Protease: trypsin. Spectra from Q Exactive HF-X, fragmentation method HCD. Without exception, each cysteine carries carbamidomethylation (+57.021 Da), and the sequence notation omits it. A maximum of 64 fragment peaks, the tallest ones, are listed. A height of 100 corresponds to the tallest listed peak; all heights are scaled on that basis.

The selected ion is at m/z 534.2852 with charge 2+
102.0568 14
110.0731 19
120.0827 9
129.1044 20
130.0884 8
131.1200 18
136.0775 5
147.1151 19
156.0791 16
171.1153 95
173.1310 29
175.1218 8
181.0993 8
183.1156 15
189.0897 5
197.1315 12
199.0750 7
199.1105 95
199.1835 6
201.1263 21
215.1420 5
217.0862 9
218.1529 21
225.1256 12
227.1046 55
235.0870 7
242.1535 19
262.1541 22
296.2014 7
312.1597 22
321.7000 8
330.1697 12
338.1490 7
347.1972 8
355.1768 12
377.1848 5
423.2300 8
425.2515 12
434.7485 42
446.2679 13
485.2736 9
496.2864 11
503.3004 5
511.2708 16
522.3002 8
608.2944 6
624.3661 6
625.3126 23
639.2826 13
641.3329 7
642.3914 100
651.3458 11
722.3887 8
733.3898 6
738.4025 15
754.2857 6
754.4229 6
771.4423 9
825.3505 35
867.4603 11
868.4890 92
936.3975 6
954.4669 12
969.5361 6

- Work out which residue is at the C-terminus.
  Histidine, written H.

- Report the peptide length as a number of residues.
  It has 10 residues.

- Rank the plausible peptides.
  LSELNGVQAH
Conf.: near certain

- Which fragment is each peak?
  immonium E 102.0568, immonium H 110.0731, y1 156.0791, a2 173.1310, b2-H2O 183.1156, b2 201.1263, b3-H2O 312.1597, b3 330.1697, y3-NH3 338.1490, y3 355.1768, b4-H2O 425.2515, y5 511.2708, y6-NH3 608.2944, y6 625.3126, y7 738.4025, y9 954.4669